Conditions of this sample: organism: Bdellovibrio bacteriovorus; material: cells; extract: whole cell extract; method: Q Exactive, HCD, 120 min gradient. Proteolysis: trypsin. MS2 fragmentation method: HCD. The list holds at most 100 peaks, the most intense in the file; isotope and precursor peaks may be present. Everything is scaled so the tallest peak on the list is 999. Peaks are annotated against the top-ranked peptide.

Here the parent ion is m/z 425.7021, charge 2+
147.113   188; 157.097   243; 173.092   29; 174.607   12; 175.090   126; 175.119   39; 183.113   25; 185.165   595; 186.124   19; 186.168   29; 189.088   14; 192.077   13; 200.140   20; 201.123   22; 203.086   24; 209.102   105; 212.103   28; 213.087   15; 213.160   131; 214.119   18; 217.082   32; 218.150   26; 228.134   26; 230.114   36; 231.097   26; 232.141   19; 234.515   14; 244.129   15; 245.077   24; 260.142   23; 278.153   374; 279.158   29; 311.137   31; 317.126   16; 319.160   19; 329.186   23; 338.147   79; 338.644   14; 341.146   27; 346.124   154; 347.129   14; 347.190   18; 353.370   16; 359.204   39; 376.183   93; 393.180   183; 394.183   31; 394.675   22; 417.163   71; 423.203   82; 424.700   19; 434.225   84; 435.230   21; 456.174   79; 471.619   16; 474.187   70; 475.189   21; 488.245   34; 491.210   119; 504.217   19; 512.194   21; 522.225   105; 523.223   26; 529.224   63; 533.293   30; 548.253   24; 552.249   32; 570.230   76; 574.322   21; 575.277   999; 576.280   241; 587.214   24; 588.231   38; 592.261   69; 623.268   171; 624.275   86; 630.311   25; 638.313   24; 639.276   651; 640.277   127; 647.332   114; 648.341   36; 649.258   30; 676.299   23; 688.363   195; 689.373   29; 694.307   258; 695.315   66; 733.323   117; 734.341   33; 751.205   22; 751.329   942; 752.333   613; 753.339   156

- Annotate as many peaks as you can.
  [(147.11, "y1"), (278.15, "y2"), (393.18, "y3"), (522.23, "y4"), (623.27, "y5"), (694.31, "y6"), (751.33, "y7"), (157.10, "b2"), (228.13, "b3"), (260.14, "y2-H2O"), (504.22, "y4-H2O"), (676.30, "y6-H2O"), (733.32, "y7-H2O"), (200.14, "a3"), (212.10, "GAT-H2O internal"), (230.11, "GAT internal"), (346.12, "TED internal"), (417.16, "ATED internal"), (279.16, "y2 13C"), (347.13, "TED internal 13C"), (394.18, "y3 13C"), (624.28, "y5 13C"), (695.32, "y6 13C"), (752.33, "y7 13C"), (753.34, "y7 13C2")]

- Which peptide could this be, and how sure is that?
  VGATEDMK (99%)

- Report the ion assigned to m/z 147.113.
  Ion: y1. m/z: 147.113. Corresponds to the last residue (K), charge 1+.

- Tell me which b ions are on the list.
  b2 and b3.